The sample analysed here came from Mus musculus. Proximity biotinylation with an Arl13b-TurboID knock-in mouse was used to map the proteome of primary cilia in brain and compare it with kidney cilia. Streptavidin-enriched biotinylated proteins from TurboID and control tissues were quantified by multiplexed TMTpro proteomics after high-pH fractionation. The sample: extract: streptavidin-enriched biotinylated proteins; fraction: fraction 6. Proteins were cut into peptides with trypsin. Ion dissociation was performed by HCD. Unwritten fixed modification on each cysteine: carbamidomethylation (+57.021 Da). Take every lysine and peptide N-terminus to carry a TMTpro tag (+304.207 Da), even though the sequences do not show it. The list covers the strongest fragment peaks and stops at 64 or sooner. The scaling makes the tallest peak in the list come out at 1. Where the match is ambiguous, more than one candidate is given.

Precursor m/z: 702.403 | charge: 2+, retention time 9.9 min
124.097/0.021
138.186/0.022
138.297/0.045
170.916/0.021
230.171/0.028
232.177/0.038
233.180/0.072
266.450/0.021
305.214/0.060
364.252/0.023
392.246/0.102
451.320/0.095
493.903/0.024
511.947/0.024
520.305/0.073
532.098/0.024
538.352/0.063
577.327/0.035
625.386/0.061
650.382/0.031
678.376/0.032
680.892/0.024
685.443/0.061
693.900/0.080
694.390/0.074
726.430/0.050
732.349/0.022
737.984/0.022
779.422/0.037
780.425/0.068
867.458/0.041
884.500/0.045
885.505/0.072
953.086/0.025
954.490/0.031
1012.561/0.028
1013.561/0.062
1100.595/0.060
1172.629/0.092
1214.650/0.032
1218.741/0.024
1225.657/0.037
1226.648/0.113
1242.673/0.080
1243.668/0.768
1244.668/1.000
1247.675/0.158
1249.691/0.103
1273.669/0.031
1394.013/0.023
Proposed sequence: SQGTTSSK (almost certain)
Chemical formula: C46[13C]14H104N12[15N]4O21; Calculated monoisotopic mass: 1402.7913 Da; Explained intensity: 18%; Bond coverage: 7 of 7; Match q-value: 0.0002; Source protein: HECT-type E3 ubiquitin transferase (Herc1, E9PZP8); Residues: 2449-2456; Protein's organism: Mus musculus; Observed mass: 1402.791 Da; Residues the ladder does not order: none
Assignments: y1+ at 451.320, y2+ at 538.352, y3+ at 625.386, y4+ at 726.430, y6+ at 884.500, y7+ at 1012.561, b1+ at 392.246, b2+ at 520.305, b3+ at 577.327, b4+ at 678.376, b5+ at 779.422, a1+ at 364.252, a4+ at 650.382, intact tag at 305.214